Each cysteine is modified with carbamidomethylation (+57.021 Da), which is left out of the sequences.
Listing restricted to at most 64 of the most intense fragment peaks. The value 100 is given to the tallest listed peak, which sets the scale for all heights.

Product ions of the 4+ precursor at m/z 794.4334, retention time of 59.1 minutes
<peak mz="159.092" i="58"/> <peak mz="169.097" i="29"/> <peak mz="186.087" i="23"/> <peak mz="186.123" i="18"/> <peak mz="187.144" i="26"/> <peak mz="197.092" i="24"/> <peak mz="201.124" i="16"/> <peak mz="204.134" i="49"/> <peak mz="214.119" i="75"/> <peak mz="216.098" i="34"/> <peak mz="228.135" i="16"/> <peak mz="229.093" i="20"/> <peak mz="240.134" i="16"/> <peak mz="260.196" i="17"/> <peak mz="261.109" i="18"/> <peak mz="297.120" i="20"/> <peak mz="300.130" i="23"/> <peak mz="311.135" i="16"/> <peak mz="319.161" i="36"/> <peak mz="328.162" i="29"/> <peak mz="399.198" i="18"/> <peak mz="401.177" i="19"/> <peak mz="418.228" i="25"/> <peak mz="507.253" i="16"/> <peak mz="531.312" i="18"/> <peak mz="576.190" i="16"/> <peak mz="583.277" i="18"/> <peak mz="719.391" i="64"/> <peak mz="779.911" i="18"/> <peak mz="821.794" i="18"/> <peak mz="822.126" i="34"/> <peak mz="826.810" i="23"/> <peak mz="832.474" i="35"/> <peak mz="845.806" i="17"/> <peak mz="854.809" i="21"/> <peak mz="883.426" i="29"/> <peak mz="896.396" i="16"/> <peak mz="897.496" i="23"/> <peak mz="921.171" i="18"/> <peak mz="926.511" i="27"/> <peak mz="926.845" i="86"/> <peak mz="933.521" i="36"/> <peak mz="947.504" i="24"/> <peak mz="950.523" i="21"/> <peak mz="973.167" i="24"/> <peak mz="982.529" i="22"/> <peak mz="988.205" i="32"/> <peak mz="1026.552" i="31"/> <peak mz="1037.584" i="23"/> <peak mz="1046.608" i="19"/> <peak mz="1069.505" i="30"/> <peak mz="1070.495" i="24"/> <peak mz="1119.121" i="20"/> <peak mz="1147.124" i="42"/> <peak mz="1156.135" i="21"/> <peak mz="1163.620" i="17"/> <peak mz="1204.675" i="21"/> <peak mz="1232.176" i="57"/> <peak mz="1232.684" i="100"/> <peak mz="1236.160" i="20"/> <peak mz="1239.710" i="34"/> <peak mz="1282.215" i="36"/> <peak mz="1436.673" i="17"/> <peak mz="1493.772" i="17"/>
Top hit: VNNASQVGLGYQQKLRDGVTLTLSTLVDGK
Confidence in the match: 0.90
PTMs: none | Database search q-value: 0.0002 | Protein: Voltage-dependent anion-selective channel (porin, Q94920) | Position in protein: 236-265 | Protein's organism: Drosophila melanogaster | Neutral mass: 3173.704 Da | Order not shown by the fragments: V1-N2, S5-T20, S24-T25, G29-K30
What each peak is:
<peak mz="159.092" i="58"/>(n/a) <peak mz="169.097" i="29"/>(n/a) <peak mz="186.087" i="23"/>(n/a) <peak mz="186.123" i="18"/>(a2) <peak mz="187.144" i="26"/>(n/a) <peak mz="197.092" i="24"/>(b2-17) <peak mz="201.124" i="16"/>(n/a) <peak mz="204.134" i="49"/>(y2) <peak mz="214.119" i="75"/>(b2) <peak mz="216.098" i="34"/>(n/a) <peak mz="228.135" i="16"/>(internal GLG) <peak mz="229.093" i="20"/>(n/a) <peak mz="240.134" i="16"/>(n/a) <peak mz="260.196" i="17"/>(n/a) <peak mz="261.109" i="18"/>(n/a) <peak mz="297.120" i="20"/>(n/a) <peak mz="300.130" i="23"/>(internal NNA) <peak mz="311.135" i="16"/>(b3-17) <peak mz="319.161" i="36"/>(y3) <peak mz="328.162" i="29"/>(b3) <peak mz="399.198" i="18"/>(b4) <peak mz="401.177" i="19"/>(internal NASQ) <peak mz="418.228" i="25"/>(y4) <peak mz="507.253" i="16"/>(n/a) <peak mz="531.312" i="18"/>(y5) <peak mz="576.190" i="16"/>(n/a) <peak mz="583.277" i="18"/>(n/a) <peak mz="719.391" i="64"/>(y7) <peak mz="779.911" i="18"/>(n/a) <peak mz="821.794" i="18"/>(n/a) <peak mz="822.126" i="34"/>(n/a) <peak mz="826.810" i="23"/>(n/a) <peak mz="832.474" i="35"/>(y8) <peak mz="845.806" i="17"/>(n/a) <peak mz="854.809" i="21"/>(n/a) <peak mz="883.426" i="29"/>(n/a) <peak mz="896.396" i="16"/>(n/a) <peak mz="897.496" i="23"/>(n/a) <peak mz="921.171" i="18"/>(n/a) <peak mz="926.511" i="27"/>(n/a) <peak mz="926.845" i="86"/>(n/a) <peak mz="933.521" i="36"/>(y9) <peak mz="947.504" i="24"/>(n/a) <peak mz="950.523" i="21"/>(n/a) <peak mz="973.167" i="24"/>(n/a) <peak mz="982.529" i="22"/>(n/a) <peak mz="988.205" i="32"/>(n/a) <peak mz="1026.552" i="31"/>(n/a) <peak mz="1037.584" i="23"/>(n/a) <peak mz="1046.608" i="19"/>(y10) <peak mz="1069.505" i="30"/>(n/a) <peak mz="1070.495" i="24"/>(n/a) <peak mz="1119.121" i="20"/>(n/a) <peak mz="1147.124" i="42"/>(n/a) <peak mz="1156.135" i="21"/>(n/a) <peak mz="1163.620" i="17"/>(b22-17^2) <peak mz="1204.675" i="21"/>(n/a) <peak mz="1232.176" i="57"/>(n/a) <peak mz="1232.684" i="100"/>(n/a) <peak mz="1236.160" i="20"/>(n/a) <peak mz="1239.710" i="34"/>(n/a) <peak mz="1282.215" i="36"/>(n/a) <peak mz="1436.673" i="17"/>(n/a) <peak mz="1493.772" i="17"/>(n/a)

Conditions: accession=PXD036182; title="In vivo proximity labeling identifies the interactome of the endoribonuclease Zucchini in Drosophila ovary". Species of origin: Drosophila melanogaster. The sample was digested using trypsin. Precursors were fragmented using HCD; instrument: Orbitrap Eclipse.